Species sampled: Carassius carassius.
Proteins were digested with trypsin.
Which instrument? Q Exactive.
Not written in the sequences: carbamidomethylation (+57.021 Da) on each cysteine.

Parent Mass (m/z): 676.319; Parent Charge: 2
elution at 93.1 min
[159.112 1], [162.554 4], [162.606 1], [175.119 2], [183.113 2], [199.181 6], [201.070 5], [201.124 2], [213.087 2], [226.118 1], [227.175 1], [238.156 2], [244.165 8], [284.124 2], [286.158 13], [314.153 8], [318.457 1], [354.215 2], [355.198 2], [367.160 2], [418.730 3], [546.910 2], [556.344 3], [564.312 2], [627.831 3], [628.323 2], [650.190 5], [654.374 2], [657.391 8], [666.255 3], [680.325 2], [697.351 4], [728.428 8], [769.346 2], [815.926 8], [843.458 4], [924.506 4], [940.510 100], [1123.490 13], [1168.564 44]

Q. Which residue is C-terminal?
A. K, lysine.

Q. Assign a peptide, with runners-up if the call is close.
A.
1) LS(+79.97)MPDATAIQPK	99%

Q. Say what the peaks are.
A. 244.17 (y2) | 556.34 (y5) | 657.39 (y6) | 728.43 (y7) | 843.46 (y8) | 940.51 (y9) | 354.22 (y3-18) | 355.20 (y3-17) | 183.11 (b2-98) | 314.15 (b3-98) | 769.35 (b8-98) | 213.09 (PD internal) | 226.12 (QP internal) | 284.12 (PDA internal)

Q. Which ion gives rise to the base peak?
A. Identity of m/z 940.510: y9 - the last 9 residues (PDATAIQPK), charge 1+.

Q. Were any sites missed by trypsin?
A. No site was missed.